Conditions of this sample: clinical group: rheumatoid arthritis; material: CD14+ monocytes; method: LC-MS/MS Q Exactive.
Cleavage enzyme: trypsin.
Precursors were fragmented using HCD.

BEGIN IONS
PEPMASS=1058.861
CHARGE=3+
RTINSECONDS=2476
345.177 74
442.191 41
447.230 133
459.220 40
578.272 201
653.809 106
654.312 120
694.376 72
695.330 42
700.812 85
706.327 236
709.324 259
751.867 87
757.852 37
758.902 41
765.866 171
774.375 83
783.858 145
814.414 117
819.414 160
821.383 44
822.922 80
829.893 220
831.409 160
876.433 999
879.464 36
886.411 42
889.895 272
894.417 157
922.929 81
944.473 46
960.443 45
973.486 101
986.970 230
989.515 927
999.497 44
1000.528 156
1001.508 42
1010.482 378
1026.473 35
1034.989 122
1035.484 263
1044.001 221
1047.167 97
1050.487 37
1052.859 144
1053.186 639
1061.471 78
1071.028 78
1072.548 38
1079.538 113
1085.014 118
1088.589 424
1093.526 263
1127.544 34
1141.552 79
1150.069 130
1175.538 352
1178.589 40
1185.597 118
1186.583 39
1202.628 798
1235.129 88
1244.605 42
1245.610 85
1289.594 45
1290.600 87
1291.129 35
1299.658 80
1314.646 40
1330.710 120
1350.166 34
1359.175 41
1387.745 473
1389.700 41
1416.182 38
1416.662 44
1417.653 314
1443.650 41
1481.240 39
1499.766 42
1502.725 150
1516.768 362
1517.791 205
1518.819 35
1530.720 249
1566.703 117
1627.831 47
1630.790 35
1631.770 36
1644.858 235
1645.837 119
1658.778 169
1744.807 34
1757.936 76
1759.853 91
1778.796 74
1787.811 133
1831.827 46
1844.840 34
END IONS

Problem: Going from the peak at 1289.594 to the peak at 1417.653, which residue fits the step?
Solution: The match is glutamine (Q): gap 128.059, residue mass 128.059.

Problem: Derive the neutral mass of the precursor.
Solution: 3173.561 Da, calculated as (m/z − 1.00728) × 3.

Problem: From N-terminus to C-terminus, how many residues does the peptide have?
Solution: A total of 28 residues.

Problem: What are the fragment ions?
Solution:
y4	447.230
y5	578.272
y6	706.327
y7	819.414
y8	876.433
y9	989.515
y10	1088.589
y11	1202.628
y12	1330.710
y13	1387.745
y13²⁺	694.376
y14	1516.768
y14²⁺	758.902
y15	1644.858
y15²⁺	822.922
y16	1757.936
y16²⁺	879.464
y18²⁺	1000.528
b3	345.177
b4	459.220
b8	973.486
b10	1175.538
b11	1289.594
b12	1417.653
b12²⁺	709.324
b13	1530.720
b13²⁺	765.866
b14	1658.778
b14²⁺	829.893
b15	1787.811
b15²⁺	894.417
b16	1844.840
b16²⁺	922.929
b17²⁺	986.970
b18²⁺	1044.001
b19²⁺	1093.526
b20²⁺	1150.069
b21²⁺	1178.589
b22²⁺	1235.129
y11-NH3	1185.597
y14-NH3	1499.766
y15-NH3	1627.831
y15-NH3²⁺	814.414
y24-NH3²⁺	1350.166
b4-NH3	442.191
b12-NH3²⁺	700.812
b14-NH3²⁺	821.383
b18-H2O²⁺	1034.989
b18-NH3²⁺	1035.484
b19-NH3²⁺	1085.014
b20-NH3²⁺	1141.552
a13	1502.725
a14	1630.790
parent-H2O³⁺	1052.859
parent-NH3³⁺	1053.186

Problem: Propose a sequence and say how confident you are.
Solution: SKENPRNFSDNQLQEGKNVIGLQMGTNR - 0.99